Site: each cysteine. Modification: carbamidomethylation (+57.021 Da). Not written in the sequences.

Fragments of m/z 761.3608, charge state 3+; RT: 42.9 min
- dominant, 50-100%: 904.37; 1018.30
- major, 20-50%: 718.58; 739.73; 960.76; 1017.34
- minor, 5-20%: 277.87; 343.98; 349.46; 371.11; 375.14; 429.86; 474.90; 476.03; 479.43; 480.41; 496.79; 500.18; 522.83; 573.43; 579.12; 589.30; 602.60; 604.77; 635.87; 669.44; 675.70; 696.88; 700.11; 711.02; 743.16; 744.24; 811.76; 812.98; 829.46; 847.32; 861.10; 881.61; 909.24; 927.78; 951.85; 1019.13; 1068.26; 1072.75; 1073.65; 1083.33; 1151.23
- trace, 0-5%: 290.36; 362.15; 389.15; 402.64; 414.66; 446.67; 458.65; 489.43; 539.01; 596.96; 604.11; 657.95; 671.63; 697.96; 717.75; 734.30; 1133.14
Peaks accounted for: {"y11^2": 604.77, "y12^2": 669.44, "y13^2": 718.58, "y16^2": 847.32, "y17^2": 904.37, "y18^2": 960.76, "y19^2": 1018.30, "y20^2": 1068.26, "b3": 362.15, "b5": 589.30, "b11^2": 573.43, "b3-18": 343.98}
Candidates:
1. M[+15.9949]VDLNAADVEAAMRM[+15.9949]VEGTAR: 65%
2. M[+15.9949]VDLNAADVEAAM[+15.9949]RMVEGTAR: 35%
Organism: Trichococcus patagoniensis
Observed mass: 2281.061 Da

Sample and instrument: Sample source (organism): Trichococcus patagoniensis. Sample details: strain: DSM 18806T; material: cells; treatment: growth at 30 °C; extract: French press lysate, in-gel tryptic digest; fraction: gel slice d. Digested with trypsin. The measurements used LTQ Orbitrap as the mass spectrometer and CID for fragmentation. MS2 resolution: low (0.5 m/z tolerance).